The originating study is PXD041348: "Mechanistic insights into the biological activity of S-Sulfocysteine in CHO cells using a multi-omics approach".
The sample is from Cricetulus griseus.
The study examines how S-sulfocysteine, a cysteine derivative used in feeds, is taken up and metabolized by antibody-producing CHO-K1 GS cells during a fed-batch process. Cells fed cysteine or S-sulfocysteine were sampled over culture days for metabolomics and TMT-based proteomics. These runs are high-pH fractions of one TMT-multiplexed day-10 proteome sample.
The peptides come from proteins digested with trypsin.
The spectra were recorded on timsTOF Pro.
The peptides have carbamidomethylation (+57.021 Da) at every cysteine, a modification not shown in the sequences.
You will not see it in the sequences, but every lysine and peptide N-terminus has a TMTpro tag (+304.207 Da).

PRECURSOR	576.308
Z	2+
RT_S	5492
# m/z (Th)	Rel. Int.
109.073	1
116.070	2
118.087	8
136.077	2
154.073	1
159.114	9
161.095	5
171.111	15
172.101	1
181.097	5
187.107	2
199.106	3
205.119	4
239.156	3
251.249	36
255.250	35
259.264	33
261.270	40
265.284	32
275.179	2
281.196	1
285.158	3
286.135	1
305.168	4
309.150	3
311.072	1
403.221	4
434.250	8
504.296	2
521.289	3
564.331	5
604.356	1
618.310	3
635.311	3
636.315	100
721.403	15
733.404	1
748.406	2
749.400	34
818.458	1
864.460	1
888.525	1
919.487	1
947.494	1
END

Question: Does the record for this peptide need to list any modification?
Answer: Modifications to report: none.

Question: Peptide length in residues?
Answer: It contains 8 residues.

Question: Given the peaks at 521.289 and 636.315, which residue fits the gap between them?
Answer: The gap comes to 115.026. The residue that fits is aspartate (D), residue mass 115.027.

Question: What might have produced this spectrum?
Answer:
  ESDIPTSV: confident, 99%

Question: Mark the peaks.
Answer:
- 118.087: y1
- 187.107: y2-18
- 205.119: y2
- 403.221: y4
- 434.250: b1
- 521.289: b2
- 618.310: b3-18
- 636.315: b3
- 721.403: a4
- 749.400: b4
- 947.494: b6

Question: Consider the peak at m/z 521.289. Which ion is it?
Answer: m/z 521.289 corresponds to b2, i.e. the first 2 residues (ES), charge 1+.

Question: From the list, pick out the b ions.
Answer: b1, b2, b3, b4 and b6.

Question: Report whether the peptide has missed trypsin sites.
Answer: It has none.

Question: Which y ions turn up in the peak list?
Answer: y1, y2 and y4.